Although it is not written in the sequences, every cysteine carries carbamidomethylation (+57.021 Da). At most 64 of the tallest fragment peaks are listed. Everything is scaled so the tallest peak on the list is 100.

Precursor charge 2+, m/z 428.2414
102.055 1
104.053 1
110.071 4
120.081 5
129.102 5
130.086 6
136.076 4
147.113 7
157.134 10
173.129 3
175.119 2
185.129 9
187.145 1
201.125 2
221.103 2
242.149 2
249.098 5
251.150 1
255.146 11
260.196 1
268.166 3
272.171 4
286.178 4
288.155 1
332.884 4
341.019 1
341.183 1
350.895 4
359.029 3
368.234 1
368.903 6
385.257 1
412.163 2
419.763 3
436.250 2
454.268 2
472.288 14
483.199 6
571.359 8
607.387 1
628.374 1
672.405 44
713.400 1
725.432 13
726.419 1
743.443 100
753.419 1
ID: (pyro)-QHYALIK (confidence 0.90)
Mods: cyclisation to pyroglutamate on the N-terminus; Backbone bonds with an ion: 5 of 6; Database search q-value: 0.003; Observed mass: 854.468 Da; Order not shown by the fragments: Q1-H2
What each peak is: 110.071 -> H immonium; 129.102 -> y1-H2O; 130.086 -> y1-NH3; 136.076 -> Y immonium; 147.113 -> y1; 221.103 -> a2; 249.098 -> b2; 260.196 -> y2; 412.163 -> b3; 483.199 -> b4; 607.387 -> y5

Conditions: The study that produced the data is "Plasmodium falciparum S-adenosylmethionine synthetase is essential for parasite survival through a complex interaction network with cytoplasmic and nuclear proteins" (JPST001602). Biotin labelling (50 µM); streptavidin bead enrichment; SP3 tryptic digestion; nanoLC on HSS-T3 C18 with a 40-min gradient; Orbitrap Exploris 480 positive-mode DDA Top10; label-free quantification in MaxQuant; three technical replicates. Sample conditions: organism: Plasmodium falciparum; strain: NF54; extract: streptavidin pull-down of biotinylated proteins; method: nanoLC-MS/MS Orbitrap Exploris 480 DDA positive mode. Cleavage enzyme: trypsin. Frag. method: HCD.